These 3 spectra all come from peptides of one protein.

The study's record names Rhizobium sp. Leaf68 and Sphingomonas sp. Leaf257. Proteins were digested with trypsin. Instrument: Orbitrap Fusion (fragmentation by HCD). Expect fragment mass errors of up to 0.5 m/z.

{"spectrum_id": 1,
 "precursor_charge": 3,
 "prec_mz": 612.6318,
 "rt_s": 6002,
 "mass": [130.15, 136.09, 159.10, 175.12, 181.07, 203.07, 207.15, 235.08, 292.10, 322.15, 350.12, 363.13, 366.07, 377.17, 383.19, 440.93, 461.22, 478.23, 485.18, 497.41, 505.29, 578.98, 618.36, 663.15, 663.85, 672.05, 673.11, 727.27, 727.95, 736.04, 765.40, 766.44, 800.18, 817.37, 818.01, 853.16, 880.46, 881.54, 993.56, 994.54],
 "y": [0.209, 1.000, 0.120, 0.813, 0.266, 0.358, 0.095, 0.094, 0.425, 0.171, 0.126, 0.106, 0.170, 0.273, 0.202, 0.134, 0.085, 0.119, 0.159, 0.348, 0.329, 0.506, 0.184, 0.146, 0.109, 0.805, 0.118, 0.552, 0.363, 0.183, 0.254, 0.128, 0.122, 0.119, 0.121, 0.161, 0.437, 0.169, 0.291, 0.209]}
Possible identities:
#1 MAYQWYLDFLKSDR, probability 0.99
Peaks accounted for:
Y immonium: 136.09
W immonium: 159.10
y1: 175.12
b2: 203.07
b3: 366.07
y3: 377.17
y6++: 383.19
y7++: 440.93
y8++: 497.41
y4: 505.29
y9++: 578.98
y5: 618.36
y10++: 672.05
y11++: 736.04
y6: 765.40
y6 13C: 766.44
y12++: 817.37
y13++: 853.16
y7: 880.46
y7 13C: 881.54
y8: 993.56
y8 13C: 994.54

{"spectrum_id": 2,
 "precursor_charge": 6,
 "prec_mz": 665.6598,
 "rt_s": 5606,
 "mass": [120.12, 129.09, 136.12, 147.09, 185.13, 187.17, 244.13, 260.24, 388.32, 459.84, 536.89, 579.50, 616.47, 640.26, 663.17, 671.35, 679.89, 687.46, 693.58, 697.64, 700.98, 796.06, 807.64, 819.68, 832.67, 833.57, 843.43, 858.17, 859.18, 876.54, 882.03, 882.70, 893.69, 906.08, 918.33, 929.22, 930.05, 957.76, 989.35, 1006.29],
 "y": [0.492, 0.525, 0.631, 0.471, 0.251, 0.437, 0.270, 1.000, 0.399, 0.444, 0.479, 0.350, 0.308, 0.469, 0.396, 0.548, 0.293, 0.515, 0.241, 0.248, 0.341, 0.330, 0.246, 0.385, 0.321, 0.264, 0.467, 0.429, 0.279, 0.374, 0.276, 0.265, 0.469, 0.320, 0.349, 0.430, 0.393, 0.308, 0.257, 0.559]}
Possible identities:
#1 AMGHGDAYDATLAAFDKENPGAATIDRYEHLAIQDIK, probability 0.99
Peaks accounted for:
F immonium: 120.12
y1-H2O: 129.09
Y immonium: 136.12
y1: 147.09
b2-H2O: 185.13
y2: 260.24
b9++: 459.84
y5: 616.47
b7: 640.26
y18+++: 671.35
y6: 687.46
y11++: 693.58
y13++: 807.64
y14++: 858.17
y15++: 893.69
y24+++: 906.08
b9: 918.33
y17++: 957.76
b10: 989.35
y18++: 1006.29

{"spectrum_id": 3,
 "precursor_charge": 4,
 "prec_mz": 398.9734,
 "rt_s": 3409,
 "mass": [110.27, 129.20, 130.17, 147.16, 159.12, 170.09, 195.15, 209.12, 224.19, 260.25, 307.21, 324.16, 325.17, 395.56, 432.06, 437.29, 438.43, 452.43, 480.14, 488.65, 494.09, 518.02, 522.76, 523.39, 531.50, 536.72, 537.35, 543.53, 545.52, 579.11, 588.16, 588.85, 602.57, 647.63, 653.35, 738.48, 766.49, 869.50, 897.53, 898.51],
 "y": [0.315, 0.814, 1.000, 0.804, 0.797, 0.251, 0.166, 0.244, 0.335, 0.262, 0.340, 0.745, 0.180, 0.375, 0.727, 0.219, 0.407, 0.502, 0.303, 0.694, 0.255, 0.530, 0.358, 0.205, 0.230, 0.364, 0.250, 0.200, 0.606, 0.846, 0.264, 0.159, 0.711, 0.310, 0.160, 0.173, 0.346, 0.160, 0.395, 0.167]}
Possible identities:
#1 LWHAVDRPNLMIK, probability 0.99
Peaks accounted for:
H immonium: 110.27
y1-H2O: 129.20
y1: 147.16
W immonium: 159.12
y2: 260.25
y11+++: 432.06
b3: 437.29
b8++: 488.65
y8++ or y12+++: 494.09
y9++: 543.53
b9++: 545.52
y10++: 579.11
y11++: 647.63

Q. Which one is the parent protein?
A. Transaldolase (tal, A0A7Y7QSP0, Sphingomonas sanguinis).

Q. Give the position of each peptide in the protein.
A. AMGHGDAYDATLAAFDKENPGAATIDRYEHLAIQDIK (51-87), LWHAVDRPNLMIK (129-141), MAYQWYLDFLKSDR (244-257).

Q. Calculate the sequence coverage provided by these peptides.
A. Residues covered: 64; residues in the protein: 374; coverage: 17%.